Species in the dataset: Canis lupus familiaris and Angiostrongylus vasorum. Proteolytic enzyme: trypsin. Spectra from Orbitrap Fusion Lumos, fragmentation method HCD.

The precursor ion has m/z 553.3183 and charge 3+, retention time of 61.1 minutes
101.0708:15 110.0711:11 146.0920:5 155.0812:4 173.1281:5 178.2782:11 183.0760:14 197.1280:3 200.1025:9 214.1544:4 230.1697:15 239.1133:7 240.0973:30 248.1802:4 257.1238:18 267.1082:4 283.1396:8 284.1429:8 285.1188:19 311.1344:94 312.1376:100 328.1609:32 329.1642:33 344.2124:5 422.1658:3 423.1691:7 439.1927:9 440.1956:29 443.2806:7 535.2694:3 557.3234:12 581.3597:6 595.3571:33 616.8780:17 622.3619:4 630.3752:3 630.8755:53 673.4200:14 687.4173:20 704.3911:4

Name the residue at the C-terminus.
Glutamate, i.e. E.

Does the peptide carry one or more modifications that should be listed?
Yes - a TMT 6/10/11-plex tag on the N-terminus and a TMT 6/10/11-plex tag on K6.

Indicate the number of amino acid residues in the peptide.
Peptide length = 10 residues.

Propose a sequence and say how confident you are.
1. (tmt)-NVNFQK(tmt)AIHE 0.99

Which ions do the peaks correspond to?
101.0708	immonium Q
110.0711	immonium H
230.1697	tag ion
267.1082	y2-H2O
285.1188	y2
344.2124	b1
443.2806	b2
557.3234	b3
595.3571	b6(2+)
622.3619	b7-NH3(2+)
630.8755	b7(2+)
687.4173	b8(2+)
704.3911	b4

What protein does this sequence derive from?
C4a anaphylatoxin (LOC481722, A0A8P0PB17, Canis lupus), residues 834 to 843; it is shared, with other genes numbering 1.

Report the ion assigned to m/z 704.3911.
m/z 704.3911 corresponds to b4, i.e. the first 4 residues (NVNF), charge 1+.